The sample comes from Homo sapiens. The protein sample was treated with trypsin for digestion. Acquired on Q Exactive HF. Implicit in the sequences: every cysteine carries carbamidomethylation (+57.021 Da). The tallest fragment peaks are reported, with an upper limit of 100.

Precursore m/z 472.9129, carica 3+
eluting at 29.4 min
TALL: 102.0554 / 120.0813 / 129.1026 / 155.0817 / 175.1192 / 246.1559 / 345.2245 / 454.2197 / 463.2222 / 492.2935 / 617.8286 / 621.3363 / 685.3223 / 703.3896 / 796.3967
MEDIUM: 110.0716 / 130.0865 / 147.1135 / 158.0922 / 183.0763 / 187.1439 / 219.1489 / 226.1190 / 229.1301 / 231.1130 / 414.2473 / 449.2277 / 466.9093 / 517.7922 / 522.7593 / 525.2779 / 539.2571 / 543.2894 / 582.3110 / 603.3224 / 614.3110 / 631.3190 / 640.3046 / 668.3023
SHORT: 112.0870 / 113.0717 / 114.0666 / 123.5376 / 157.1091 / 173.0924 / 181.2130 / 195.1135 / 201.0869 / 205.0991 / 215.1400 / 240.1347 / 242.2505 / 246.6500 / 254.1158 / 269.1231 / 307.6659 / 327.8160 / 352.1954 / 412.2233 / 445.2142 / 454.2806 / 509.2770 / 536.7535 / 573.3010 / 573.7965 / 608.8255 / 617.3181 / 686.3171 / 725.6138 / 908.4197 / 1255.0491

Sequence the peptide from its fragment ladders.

The 3+ precursor ion, m/z 472.9129, has neutral mass 1415.717 Da.

y ions: C-terminus first, starting mass water plus a proton (19.018):
y1 175.1192: +156.1014 = R
y2 246.1559: +71.0367 = A
y3 345.2245: +99.0686 = V
y4 492.2935: +147.0690 = F
y5 621.3363: +129.0428 = E
From the last y ion up to MH+: 795.39 = a gap (residues unknown)

In the b series, reading runs from the N-terminus and begins at a proton (1.007):
b? 183.0763: +182.0690 = a gap (residues unknown)
b? 254.1158: +71.0395 = A
b? 539.2571: +285.1413 = a gap that fits E + R, or V + W (order open)
b? 668.3023: +129.0452 = E
b? 796.3967: +128.0944 = K

These singly charged ions give only part of the sequence: [182.0690]A[285.1413]EKEFVAR.

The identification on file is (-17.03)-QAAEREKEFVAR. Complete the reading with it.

(-17.03)-QA accounts for the 182.0690 gap (calc. 182.069).
ER accounts for the 285.1413 gap (calc. 285.144).
The peptide's calculated mass is 1415.716 Da.

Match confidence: secure, 99%
Assigned peaks: 175.1192 y1, 246.1559 y2, 345.2245 y3, 492.2935 y4, 246.6500 y4^2, 621.3363 y5, 517.7922 y8^2, 582.3110 y9^2, 617.8286 y10^2, 412.2233 y10^3, 183.0763 b2, 254.1158 b3, 539.2571 b5, 668.3023 b6, 796.3967 b7, 463.2222 b8^2, 536.7535 b9^2, 157.1091 y1-18, 158.0922 y1-17, 229.1301 y2-17, 603.3224 y5-18, 509.2770 y8-17^2, 573.3010 y9-18^2, 573.7965 y9-17^2, 608.8255 y10-18^2, 908.4197 b8-17, 454.2197 b8-18^2, 155.0817 a2, 226.1190 a3, 640.3046 a6, 466.9093 p-18^3, 173.0924 int(AE-28), 201.0869 int(AE), 414.2473 int(REK), 543.2894 int(EREK), 102.0554 Imm-E, 112.0870 Imm-R-17, 120.0813 Imm-F